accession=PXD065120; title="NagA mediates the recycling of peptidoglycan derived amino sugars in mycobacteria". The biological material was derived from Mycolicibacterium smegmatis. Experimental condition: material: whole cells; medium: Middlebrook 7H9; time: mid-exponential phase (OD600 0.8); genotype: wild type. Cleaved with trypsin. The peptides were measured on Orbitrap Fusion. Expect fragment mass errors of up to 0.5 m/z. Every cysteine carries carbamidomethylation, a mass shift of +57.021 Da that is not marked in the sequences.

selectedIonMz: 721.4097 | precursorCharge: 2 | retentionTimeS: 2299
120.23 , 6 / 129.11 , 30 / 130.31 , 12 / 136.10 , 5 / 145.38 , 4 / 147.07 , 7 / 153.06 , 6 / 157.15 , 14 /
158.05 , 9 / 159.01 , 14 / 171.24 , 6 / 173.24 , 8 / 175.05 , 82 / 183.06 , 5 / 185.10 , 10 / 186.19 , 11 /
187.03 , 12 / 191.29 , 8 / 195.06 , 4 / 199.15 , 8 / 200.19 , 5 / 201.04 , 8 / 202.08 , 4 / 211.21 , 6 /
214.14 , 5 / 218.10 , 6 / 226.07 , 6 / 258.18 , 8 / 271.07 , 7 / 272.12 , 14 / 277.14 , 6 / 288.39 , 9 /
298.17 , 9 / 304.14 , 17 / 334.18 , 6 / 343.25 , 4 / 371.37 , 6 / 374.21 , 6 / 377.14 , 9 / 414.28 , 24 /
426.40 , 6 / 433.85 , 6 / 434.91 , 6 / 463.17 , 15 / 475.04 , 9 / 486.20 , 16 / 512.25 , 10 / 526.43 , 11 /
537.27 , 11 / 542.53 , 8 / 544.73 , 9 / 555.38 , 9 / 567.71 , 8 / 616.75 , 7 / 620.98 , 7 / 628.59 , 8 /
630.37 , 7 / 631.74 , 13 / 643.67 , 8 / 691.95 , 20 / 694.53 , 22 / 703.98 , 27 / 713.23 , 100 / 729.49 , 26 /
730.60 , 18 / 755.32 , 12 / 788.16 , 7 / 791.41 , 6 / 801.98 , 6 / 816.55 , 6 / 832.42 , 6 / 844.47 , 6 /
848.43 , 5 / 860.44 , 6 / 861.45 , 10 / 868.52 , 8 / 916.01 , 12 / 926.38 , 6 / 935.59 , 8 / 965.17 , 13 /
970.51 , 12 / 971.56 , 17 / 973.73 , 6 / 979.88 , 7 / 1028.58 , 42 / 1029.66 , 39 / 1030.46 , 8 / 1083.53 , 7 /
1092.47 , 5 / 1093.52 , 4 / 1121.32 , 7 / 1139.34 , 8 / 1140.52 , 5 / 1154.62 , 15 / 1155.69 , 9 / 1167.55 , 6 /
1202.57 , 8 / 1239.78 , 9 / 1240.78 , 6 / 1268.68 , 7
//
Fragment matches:
y1-H2O: 157.15
a2: 159.01
y1: 175.05
b2: 187.03
b3: 258.18
b4: 414.28
y5-NH3: 526.43
b11++: 542.53
y7: 729.49
y8: 844.47
b10: 970.51
y10: 1028.58
b11: 1083.53
b12: 1154.62
b12 isotope: 1155.69
Candidate: VSARPSDSVAIALR [0.99]
PTMs: none
Chemical formula: C61H108N20O20
Bond coverage: 9 of 13
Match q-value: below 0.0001
Source protein: BFN domain-containing protein (MSMEG_3645, A0QYG0)
Protein positions: 97-110
Organism: Mycolicibacterium smegmatis
Observed mass: 1440.805 Da